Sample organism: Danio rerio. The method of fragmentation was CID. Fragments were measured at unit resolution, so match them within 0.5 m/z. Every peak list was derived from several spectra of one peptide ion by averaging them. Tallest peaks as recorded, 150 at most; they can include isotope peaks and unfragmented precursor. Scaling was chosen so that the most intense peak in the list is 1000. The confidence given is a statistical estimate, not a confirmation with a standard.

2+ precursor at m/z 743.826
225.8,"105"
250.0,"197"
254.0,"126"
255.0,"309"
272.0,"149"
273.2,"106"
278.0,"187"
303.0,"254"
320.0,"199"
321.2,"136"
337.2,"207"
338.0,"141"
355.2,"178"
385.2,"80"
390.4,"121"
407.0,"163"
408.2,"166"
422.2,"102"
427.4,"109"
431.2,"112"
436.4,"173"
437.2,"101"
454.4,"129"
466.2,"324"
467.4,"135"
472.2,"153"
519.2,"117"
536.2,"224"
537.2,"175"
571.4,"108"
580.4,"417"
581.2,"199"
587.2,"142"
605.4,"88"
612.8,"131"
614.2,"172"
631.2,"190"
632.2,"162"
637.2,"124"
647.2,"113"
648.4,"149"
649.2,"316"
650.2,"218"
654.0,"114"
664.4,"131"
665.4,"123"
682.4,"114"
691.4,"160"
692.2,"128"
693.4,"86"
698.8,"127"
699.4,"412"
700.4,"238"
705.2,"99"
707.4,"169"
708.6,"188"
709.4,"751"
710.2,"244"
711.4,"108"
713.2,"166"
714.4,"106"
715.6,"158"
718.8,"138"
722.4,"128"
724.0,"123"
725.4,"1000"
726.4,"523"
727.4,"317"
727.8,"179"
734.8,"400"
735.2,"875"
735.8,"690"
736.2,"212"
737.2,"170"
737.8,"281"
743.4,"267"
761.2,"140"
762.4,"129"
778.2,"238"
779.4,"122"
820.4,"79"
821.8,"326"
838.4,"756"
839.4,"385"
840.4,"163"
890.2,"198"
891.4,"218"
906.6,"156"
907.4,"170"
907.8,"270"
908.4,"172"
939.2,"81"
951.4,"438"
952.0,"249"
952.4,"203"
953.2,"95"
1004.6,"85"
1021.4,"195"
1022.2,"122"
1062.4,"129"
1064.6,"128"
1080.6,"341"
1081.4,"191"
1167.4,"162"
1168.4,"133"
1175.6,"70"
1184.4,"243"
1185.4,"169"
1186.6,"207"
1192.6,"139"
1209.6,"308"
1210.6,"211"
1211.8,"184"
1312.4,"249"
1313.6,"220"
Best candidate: NYEELEENYQR 0.99
Bonds covered: 8 of 10
Order not shown by the fragments: N1-Y2, Q10-R11
Peak assignments: 250.0 a2; 278.0 b2; 407.0 b3; 466.2 y3; 467.4 y3 13C; 519.2 b4-NH3; 536.2 b4; 580.4 y4; 649.2 b5; 709.4 y5; 735.2 parent-H2O 2+; 735.8 parent-NH3 2+; 820.4 y6-H2O; 838.4 y6; 839.4 y6 13C; 907.4 b7; 951.4 y7; 1021.4 b8; 1080.6 y8; 1081.4 y8 13C; 1184.4 b9; 1185.4 b9 13C; 1209.6 y9; 1210.6 y9 13C